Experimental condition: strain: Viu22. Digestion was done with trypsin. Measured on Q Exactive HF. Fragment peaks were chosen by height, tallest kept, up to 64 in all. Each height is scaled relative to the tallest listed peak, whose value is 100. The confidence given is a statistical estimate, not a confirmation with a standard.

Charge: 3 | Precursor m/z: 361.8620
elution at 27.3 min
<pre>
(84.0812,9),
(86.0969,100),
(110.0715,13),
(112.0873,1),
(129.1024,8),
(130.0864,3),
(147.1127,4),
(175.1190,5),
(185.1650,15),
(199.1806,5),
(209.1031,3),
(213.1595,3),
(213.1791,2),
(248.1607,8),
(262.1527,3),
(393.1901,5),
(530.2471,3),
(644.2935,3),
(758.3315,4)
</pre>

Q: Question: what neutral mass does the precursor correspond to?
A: Neutral mass: 1082.564 Da; formula: (m/z − 1.00728) × 3.

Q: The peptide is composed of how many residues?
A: 9 residues.

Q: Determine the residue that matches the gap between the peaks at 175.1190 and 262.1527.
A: Here the gap is 87.0337, a match for serine (S) with its residue mass of 87.0320.

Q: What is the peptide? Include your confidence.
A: IVINNHMSR
Posterior probability: 95%
Could also be: -

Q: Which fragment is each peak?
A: 86.0969: Imm-L/I; 185.1650: a2; 110.0715: Imm-H; 175.1190: y1; 393.1901: y3; 758.3315: y6; 213.1595: b2; 644.2935: y5; 262.1527: y2; 530.2471: y4; 112.0873: Imm-R-NH3

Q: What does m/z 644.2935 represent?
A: The peak at m/z 644.2935 belongs to y5, i.e. the last 5 residues (NHMSR), charge 1+.

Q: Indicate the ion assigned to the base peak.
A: m/z 86.0969 is identified as Imm-L/I, representing the immonium ion of leucine or isoleucine.

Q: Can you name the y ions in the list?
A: y1, y2, y3, y4, y5 and y6.